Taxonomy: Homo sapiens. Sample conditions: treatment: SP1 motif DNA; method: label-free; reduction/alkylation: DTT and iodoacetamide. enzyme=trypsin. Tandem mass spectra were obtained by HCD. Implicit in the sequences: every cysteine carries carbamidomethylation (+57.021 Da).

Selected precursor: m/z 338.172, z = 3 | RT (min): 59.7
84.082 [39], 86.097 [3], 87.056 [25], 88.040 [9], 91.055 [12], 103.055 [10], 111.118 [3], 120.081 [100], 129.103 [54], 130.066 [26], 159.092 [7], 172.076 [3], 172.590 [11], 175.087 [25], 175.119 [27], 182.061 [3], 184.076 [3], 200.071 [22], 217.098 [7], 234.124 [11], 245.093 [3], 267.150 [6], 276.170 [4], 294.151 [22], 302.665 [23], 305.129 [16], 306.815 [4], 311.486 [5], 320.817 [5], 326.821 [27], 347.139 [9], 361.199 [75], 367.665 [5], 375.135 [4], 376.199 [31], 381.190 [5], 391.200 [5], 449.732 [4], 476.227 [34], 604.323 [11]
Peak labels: 84.082 [imm. K-NH3], 87.056 [a1], 88.040 [imm. D], 120.081 [imm. F], 159.092 [imm. W], 172.590 [y2-NH3++], 175.119 [y1], 234.124 [a2], 245.093 [b2-NH3], 276.170 [FK internal], 294.151 [y4-NH3++], 302.665 [y4++], 361.199 [y2], 376.199 [y5++], 381.190 [a3], 391.200 [FKD internal], 449.732 [y6++], 476.227 [y3], 604.323 [y4]
Interpretation: NFFKDWR, 0.99
Monoisotopic mass: 1011.4926 Da | Cleavages seen: 6 of 6 | Source protein: DNA topoisomerase 1 (TOP1, P11387) | Location: 277-283 | Precursor neutral mass: 1011.494 Da